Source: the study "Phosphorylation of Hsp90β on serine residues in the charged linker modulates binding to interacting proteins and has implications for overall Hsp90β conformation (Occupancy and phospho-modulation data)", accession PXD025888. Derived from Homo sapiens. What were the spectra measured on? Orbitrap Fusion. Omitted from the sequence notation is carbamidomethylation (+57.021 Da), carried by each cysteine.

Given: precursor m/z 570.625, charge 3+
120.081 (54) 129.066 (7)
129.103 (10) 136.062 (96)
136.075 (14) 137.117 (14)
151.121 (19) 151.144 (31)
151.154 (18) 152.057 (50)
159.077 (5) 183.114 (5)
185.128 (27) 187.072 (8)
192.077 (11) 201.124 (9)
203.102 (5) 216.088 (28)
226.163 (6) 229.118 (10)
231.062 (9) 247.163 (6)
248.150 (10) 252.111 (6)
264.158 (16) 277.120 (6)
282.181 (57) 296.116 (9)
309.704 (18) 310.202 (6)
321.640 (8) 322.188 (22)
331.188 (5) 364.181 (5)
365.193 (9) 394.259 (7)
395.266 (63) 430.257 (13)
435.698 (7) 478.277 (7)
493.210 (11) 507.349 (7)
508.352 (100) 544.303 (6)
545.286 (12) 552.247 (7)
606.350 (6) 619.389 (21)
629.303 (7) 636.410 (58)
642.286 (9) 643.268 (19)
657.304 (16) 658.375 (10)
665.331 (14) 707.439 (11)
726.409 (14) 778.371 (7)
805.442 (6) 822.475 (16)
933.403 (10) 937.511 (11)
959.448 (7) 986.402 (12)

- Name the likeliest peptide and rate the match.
  1) QK[Label:13C(6)15N(2)]T[Phospho]VDIDDAQILPR[Label:13C(6)15N(4)] 99%

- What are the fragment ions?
  y1 185.128, y2 282.181, y3 395.266, y4 508.352, y5 636.410, y6 707.439, y7 822.475, y8 937.511, y5-NH3 619.389, y7-NH3 805.442, b2-H2O 247.163, b2-NH3 248.150, b5-NH3 643.268, b5-H2O²⁺ 321.640, b7-H2O²⁺ 435.698, b8-NH3 986.402, b8-H2O²⁺ 493.210, int DA-CO 159.077, int DA 187.072, int DI-CO 201.124, int DI 229.118, int DD 231.062

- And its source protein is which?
  Ral GTPase-activating protein subunit alpha-1 (RALGAPA1, Q6GYQ0), residues 752 to 765.